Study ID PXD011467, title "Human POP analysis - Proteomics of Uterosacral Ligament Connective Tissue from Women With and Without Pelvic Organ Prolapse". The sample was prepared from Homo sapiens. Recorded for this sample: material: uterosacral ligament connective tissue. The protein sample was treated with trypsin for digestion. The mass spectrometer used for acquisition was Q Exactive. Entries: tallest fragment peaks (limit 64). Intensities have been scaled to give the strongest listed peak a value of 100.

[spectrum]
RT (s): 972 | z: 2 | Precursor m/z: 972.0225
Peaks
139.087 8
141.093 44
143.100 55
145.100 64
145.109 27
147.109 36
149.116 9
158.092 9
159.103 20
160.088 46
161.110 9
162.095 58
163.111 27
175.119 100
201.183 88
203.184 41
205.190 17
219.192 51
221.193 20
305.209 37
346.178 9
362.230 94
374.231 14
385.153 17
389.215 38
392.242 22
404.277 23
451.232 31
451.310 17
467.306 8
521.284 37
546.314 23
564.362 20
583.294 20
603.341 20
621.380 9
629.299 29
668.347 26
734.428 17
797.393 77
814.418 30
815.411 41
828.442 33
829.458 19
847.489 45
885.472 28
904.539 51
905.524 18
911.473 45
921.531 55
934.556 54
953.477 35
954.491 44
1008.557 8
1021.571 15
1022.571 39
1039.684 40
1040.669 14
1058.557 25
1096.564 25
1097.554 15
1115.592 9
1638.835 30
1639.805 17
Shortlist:
- (+304.21)-GPSGPQGPGGP(+15.99)P(+15.99)GP(+15.99)K(+304.21), probable, 90%
Elemental formula: C70[13C]14H135N23[15N]2O27
Monoisotopic mass: 1942.0370 Da
Precursor mass error: -3.4 ppm
Matched intensity: 21%
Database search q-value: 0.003
Organism: Homo sapiens
Fragment ions: 305.209 intact tag, 362.230 b1, 451.310 y1, 521.284 y8-17^2, 546.314 b3, 564.362 y2, 603.341 b4, 621.380 y3, 734.428 y4, 828.442 b6, 847.489 y5, 885.472 b7, 1058.557 y8, 1096.564 b10, 1115.592 y9